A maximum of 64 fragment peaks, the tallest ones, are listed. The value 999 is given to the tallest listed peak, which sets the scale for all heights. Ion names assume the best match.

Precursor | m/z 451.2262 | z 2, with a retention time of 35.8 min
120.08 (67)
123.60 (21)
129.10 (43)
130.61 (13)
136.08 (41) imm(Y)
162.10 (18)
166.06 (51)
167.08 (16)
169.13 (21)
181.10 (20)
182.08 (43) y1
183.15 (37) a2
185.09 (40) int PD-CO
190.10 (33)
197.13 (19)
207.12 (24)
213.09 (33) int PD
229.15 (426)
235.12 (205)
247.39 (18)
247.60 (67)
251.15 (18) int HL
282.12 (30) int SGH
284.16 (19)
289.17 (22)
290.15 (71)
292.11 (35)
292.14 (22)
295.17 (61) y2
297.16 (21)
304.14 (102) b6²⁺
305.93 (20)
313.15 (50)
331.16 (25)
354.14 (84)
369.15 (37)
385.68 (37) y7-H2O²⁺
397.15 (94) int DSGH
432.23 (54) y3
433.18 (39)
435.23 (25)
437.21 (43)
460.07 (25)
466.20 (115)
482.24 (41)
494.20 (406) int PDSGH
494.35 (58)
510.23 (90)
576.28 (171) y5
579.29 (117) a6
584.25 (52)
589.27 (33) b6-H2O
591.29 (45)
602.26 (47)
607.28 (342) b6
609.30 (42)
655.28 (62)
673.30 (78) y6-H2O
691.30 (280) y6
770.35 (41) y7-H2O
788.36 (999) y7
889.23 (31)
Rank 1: IPDSGHLY
Confidence: firm
Elemental formula: C41H60N10O13 | Precursor error: +4.1 ppm | Share of listed intensity explained: 58% | Backbone bonds with an ion: 6 of 7 | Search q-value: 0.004 | Protein match: Presequence protease, mitochondrial (PITRM1, Q5JRX3) | Protein positions: 714-721 | Precursor neutral mass: 900.438 Da

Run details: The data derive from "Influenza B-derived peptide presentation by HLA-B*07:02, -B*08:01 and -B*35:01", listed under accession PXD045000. Sample source (organism): Homo sapiens. Conditions of this sample: strain: C1R.B*35:01; material: B-lymphoblastoid cells; genotype: transfected with HLA-B*35:01; treatment: uninfected; extract: HLA class I peptides immunopurified with W6/32 antibody; fraction: pool 3. Data were acquired on peptides that had not been treated with a protease. These spectra were measured on Q Exactive.